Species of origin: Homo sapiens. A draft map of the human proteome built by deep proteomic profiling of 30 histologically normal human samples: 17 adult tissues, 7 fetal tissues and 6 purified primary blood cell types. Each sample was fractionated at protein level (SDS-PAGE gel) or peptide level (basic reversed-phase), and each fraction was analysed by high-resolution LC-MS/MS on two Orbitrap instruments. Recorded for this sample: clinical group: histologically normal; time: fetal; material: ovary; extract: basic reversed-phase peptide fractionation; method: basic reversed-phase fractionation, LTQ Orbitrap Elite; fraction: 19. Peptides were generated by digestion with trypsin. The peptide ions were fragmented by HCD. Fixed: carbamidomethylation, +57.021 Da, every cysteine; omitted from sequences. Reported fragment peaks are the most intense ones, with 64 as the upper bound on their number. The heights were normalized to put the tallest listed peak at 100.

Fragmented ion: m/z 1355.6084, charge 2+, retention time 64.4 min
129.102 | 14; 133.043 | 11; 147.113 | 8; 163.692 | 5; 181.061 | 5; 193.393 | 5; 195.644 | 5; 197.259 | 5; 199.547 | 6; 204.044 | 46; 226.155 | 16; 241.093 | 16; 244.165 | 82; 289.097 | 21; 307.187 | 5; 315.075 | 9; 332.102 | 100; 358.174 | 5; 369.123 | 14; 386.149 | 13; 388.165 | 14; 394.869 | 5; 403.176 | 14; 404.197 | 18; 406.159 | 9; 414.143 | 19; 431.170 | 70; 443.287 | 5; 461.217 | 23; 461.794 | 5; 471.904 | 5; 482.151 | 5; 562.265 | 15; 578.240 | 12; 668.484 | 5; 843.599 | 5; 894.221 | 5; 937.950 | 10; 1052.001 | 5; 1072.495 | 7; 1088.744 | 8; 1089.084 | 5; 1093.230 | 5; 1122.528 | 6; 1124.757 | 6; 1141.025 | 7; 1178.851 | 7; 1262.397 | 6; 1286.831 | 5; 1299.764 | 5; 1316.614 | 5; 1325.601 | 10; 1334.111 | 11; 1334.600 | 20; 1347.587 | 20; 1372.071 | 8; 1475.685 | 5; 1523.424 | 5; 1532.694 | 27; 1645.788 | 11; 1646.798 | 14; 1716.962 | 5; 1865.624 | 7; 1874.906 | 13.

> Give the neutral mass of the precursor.
2709.202 Da, i.e. (m/z − 1.00728) × 2.

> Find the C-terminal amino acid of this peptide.
The residue is lysine (K).

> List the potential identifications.
(carb)-CQVFEETQIGGERYNFFTGCPK (high, 99%)

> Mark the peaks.
m/z 129.102: y1-H2O
m/z 133.043: immonium C(cam)
m/z 147.113: y1
m/z 204.044: b1
m/z 226.155: y2-H2O
m/z 244.165: y2
m/z 315.075: b2-NH3
m/z 332.102: b2
m/z 403.176: a3
m/z 404.197: y3
m/z 406.159: int(FEE)
m/z 414.143: b3-NH3
m/z 431.170: b3
m/z 461.217: y4
m/z 562.265: y5
m/z 578.240: b4
m/z 937.950: y16++
m/z 1475.685: y12
m/z 1532.694: y13
m/z 1645.788: y14
m/z 1646.798: y14 iso1

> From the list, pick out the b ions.
b1, b2, b3 and b4.